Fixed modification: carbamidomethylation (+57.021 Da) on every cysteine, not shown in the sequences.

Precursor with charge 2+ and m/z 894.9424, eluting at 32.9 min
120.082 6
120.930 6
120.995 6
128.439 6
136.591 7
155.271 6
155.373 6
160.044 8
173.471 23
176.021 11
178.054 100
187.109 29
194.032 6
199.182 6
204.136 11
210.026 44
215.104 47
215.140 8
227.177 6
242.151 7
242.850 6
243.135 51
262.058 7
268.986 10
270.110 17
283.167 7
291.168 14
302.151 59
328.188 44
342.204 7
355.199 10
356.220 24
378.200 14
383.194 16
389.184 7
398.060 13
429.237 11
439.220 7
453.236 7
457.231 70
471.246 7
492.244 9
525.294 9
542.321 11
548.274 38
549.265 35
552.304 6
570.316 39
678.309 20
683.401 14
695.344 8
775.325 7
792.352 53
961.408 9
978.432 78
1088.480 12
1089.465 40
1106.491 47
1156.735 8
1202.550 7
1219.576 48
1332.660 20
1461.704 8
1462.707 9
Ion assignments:
m/z 204.136: y2 +GK
m/z 291.168: y3 +S
m/z 378.200: y4 +S
m/z 492.244: y5 +N
m/z 549.265: y6 +G
m/z 678.309: y7 +E
m/z 792.352: y8 +N
m/z 978.432: y9 +W
m/z 1106.491: y10 +Q
m/z 1219.576: y11 +L
m/z 1332.660: y12 +L
m/z 1461.704: y13 +E
m/z 215.104: b2 +DV
m/z 328.188: b3 +L
m/z 457.231: b4 +E
m/z 570.316: b5 +L
m/z 683.401: b6 +L
m/z 775.325: y8-NH3
m/z 961.408: y9-NH3
m/z 1088.480: y10-H2O
m/z 1089.465: y10-NH3
m/z 1202.550: y11-NH3
m/z 439.220: b4-H2O
m/z 552.304: b5-H2O
m/z 187.109: a2
m/z 429.237: a4
m/z 542.321: a5
m/z 199.182: int. LL-CO
m/z 215.140: int. LE-CO
m/z 227.177: int. LL
m/z 242.151: int. LQ
m/z 243.135: int. LE
m/z 342.204: int. VLE
m/z 356.220: int. LEL
m/z 1462.707: y13 M+1
Match: DVLELLQWNEGNSSGK 0.99
Monoisotopic mass: 1787.8690 Da | Precursor mass error: +0.7 ppm | Intensity explained: 64% | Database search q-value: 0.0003 | Source protein: Pre-heme d1 synthase (moaA, Q1Q045) | Location: 282-297 | Stretches of unproven order: D1-V2, G15-K16

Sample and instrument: This sample is of Candidatus Kuenenia stuttgartensis origin. Enzyme used for proteolysis: trypsin. Instrument = Orbitrap Fusion; fragmentation = HCD.